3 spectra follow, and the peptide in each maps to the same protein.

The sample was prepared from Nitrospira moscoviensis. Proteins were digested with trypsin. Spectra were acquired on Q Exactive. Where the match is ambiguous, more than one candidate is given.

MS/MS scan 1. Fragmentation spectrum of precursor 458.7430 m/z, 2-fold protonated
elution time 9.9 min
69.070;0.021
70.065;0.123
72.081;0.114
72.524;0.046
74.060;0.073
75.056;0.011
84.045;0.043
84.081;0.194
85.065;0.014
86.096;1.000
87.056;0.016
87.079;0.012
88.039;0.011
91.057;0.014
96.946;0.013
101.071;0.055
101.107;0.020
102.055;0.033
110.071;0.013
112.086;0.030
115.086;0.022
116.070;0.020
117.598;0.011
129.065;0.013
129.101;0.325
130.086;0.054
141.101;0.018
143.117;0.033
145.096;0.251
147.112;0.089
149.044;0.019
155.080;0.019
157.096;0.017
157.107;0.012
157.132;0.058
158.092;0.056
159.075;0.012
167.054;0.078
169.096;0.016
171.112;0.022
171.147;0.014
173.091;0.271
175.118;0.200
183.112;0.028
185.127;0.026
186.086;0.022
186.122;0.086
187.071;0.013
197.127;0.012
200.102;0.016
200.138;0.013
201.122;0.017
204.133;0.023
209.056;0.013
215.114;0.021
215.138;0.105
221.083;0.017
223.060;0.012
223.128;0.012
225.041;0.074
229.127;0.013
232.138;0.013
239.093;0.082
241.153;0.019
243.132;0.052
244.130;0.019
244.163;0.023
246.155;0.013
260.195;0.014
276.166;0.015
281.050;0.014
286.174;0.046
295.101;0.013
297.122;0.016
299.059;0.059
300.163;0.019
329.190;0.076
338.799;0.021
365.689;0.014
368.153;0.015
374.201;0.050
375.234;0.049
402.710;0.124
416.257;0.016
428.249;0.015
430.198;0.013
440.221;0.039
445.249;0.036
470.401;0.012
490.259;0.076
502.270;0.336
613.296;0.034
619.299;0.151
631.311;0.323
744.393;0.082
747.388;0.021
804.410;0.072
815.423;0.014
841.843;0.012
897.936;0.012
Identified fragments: y1 +R at 175.118, y2 +A at 246.155, y5 +GAA at 445.249, y5^2 at 223.128, y6 +G at 502.270, y7 +E at 631.311, y8 +I at 744.393, y9 +A at 815.423, b2 +TA at 173.091, b3 +I at 286.174, y1-H2O at 157.107, y1-NH3 at 158.092, y2-NH3 at 229.127, y3-NH3 at 300.163, y7-H2O at 613.296, b2-H2O at 155.080, a1 at 74.060, a2 at 145.096, int. GA-CO at 101.071, int. GA at 129.065, int. AI-CO at 157.132, int. EG-CO at 159.075, int. AI at 185.127, int. GGA at 186.086, int. EG at 187.071, int. GAA at 200.102, int. IE-CO at 215.138, int. IE at 243.132, E-H2O immonium at 84.045, L/I immonium at 86.096, E immonium at 102.055, R-NH3 immonium at 112.086
Candidates, best first:
- TAIEGGAAAR - secure
Likely co-fragmented peptide: LGKEDVTR [z=2] - b2 at 171.112, y2 at 276.166, y3 at 375.234, b4 at 428.249, y4 at 490.259, y5 at 619.299, y7 at 804.410

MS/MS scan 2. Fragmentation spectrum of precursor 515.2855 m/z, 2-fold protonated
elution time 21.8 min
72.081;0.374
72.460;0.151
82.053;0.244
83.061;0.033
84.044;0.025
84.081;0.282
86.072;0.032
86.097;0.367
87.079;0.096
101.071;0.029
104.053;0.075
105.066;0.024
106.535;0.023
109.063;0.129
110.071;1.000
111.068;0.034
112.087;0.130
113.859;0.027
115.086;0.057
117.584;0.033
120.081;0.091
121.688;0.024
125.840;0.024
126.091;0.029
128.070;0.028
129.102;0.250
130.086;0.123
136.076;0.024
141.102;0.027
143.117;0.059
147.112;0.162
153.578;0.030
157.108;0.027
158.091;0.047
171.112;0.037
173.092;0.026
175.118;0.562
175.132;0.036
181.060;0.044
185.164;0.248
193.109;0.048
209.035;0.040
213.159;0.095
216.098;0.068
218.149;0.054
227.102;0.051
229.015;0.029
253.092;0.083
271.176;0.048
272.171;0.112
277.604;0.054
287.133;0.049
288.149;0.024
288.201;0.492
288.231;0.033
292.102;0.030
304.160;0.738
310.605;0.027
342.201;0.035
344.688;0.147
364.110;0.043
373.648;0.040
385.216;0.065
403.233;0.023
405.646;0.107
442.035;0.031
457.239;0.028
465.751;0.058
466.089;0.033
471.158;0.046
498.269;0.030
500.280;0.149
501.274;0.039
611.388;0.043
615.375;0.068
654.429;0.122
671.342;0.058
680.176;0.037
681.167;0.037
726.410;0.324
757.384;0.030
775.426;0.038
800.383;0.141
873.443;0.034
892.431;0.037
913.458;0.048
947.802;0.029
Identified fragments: y1 +R at 175.118, y2 +E at 304.160, y4^2 +RD at 288.149, y5^2 +L at 344.688, y7^2 +LE at 465.751, b2 +VL at 213.159, b3 +E at 342.201, b5 +LR at 611.388, b6 +D at 726.410, y1-H2O at 157.108, y1-NH3 at 158.091, y2-NH3 at 287.133, y5-NH3 at 671.342, y6-NH3 at 800.383, y7-NH3^2 at 457.239, a2 at 185.164, int. LRD at 385.216, V immonium at 72.081, E-H2O immonium at 84.044, L/I immonium at 86.097, R-NH3 immonium at 112.087
Candidates, best first:
- VLELRDER - secure

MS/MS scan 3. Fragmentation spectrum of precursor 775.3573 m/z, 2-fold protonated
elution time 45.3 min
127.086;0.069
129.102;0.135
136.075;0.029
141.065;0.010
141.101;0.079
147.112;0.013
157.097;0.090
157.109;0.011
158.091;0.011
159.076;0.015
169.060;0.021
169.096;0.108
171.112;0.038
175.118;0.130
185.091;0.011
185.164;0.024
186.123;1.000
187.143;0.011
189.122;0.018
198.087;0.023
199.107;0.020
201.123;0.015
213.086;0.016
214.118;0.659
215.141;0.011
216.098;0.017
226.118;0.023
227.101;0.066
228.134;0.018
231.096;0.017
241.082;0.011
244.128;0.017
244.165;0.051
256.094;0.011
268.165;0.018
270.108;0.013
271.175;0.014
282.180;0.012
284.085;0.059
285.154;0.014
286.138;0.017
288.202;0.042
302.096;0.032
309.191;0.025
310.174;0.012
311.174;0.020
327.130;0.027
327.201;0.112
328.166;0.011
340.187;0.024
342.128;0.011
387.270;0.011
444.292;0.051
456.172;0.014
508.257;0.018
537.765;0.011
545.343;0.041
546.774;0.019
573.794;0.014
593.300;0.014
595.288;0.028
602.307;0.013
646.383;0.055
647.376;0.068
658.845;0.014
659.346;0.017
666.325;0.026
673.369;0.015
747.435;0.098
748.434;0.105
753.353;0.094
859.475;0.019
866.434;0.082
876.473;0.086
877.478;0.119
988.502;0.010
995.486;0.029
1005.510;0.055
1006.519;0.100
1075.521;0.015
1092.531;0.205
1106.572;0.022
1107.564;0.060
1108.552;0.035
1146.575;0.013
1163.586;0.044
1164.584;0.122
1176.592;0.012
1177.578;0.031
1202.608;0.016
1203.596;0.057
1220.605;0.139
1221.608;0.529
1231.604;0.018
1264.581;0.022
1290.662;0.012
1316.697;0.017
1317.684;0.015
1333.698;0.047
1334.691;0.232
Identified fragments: y1 +R at 175.118, y4 +MTT at 508.257, y5 +S at 595.288, y6 +A at 666.325, y7 +S at 753.353, y8 +L at 866.434, y9 +E at 995.486, y10 +P at 1092.531, y10^2 at 546.774, y12 +GD at 1264.581, b2 +GV at 157.097, b3 +E at 286.138, y1-H2O at 157.109, y1-NH3 at 158.091, y10-NH3 at 1075.521, y10-H2O^2 at 537.765, a2 at 129.102
Candidates, best first:
- GVEGDPELSASMTTR - secure
Likely co-fragmented peptide: NVIGGTEETTTGVIR [z=2] - b2 at 214.118, y2 at 288.202, b3 at 327.201, y3 at 387.270, y4 at 444.292, y5 at 545.343, y6 at 646.383, y7 at 747.435, y8 at 876.473, y10 at 1106.572, y11 at 1163.586, y12 at 1220.605, y13 at 1333.698

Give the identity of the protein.
Anthranilate phosphoribosyltransferase (trpD, A0A0K2G7C8).

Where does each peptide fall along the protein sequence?
GVEGDPELSASMTTR (225-239), VLELRDER (240-247), TAIEGGAAAR (325-334).

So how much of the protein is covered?
33 of the 346 residues, or 10%.